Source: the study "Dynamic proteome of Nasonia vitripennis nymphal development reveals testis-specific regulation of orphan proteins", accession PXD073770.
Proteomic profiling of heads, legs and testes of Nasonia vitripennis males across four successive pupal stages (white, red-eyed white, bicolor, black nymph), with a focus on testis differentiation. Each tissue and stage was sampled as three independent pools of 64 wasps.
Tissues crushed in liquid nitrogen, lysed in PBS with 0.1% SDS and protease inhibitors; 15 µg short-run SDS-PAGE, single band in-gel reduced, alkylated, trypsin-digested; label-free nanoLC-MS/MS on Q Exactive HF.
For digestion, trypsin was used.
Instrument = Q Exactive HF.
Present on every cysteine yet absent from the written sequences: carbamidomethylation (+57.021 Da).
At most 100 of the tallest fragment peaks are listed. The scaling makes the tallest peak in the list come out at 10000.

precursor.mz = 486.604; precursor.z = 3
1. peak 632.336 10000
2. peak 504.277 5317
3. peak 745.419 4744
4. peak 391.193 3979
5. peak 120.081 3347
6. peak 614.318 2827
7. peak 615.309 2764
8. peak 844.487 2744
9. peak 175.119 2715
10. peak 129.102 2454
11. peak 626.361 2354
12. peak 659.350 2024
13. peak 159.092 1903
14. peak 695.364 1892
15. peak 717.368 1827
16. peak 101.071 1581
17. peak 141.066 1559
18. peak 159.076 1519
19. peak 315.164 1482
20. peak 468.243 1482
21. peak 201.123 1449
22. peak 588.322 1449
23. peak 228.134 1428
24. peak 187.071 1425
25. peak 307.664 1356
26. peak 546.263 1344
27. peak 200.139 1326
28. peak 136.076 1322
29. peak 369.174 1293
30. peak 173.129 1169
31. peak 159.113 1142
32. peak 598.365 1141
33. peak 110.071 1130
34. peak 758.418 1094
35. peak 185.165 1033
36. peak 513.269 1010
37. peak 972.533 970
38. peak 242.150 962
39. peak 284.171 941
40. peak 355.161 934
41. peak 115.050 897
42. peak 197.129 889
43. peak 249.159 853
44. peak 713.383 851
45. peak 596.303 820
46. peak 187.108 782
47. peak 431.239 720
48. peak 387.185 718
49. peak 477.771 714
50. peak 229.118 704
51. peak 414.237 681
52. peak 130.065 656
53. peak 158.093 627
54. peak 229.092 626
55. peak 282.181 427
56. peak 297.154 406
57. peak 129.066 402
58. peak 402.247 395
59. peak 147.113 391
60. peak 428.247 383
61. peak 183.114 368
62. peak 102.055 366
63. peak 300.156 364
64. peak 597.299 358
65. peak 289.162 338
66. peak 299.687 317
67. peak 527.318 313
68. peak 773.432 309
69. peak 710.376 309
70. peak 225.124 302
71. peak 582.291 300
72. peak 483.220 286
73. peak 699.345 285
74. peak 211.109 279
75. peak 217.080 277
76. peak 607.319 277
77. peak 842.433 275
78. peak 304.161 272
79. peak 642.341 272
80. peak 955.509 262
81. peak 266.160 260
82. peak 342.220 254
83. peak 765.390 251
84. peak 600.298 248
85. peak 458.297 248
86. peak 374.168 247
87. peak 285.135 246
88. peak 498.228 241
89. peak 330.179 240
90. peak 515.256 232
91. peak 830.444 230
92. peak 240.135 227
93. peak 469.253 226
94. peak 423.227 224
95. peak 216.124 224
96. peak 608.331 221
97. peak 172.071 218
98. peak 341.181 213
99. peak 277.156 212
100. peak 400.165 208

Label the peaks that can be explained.
175.119 (y1 +R); 304.161 (y2 +E); 391.193 (y3 +S); 504.277 (y4 +L); 632.336 (y5 +Q); 745.419 (y6 +I); 844.487 (y7 +V); 187.071 (b2 +AD); 300.156 (b3 +L); 387.185 (b4 +S); 614.318 (b6 +VQ); 713.383 (b7 +V); 158.093 (y1-NH3); 374.168 (y3-NH3); 615.309 (y5-NH3); 307.664 (y5-H2O^2); 414.237 (y7-NH3^2); 477.771 (y8-H2O^2); 369.174 (b4-H2O); 468.243 (b5-H2O); 596.303 (b6-H2O); 159.076 (a2); 159.113 (int(SV-CO)); 173.129 (int(LS-CO)); 183.114 (int(LS-H2O)); 187.108 (int(SV)); 200.139 (int(VQ-CO)); 201.123 (int(LS)); 217.080 (int(SE)); 228.134 (int(VQ)); 229.118 (int(DL)); 242.150 (int(IQ)); 297.154 (int(SVQ-H2O)); 315.164 (int(SVQ)); 428.247 (int(LSVQ)); 101.071 (imm(Q)); 102.055 (imm(E))

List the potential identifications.
ADLSVQVIQLSER
Chance of being right: 99%

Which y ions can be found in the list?
y1, y2, y3, y4, y5, y6 and y7.

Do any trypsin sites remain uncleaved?
Missed cleavages: none.

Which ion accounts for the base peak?
Peak m/z 632.336 -> y5: the last 5 residues (QLSER), charge 1+.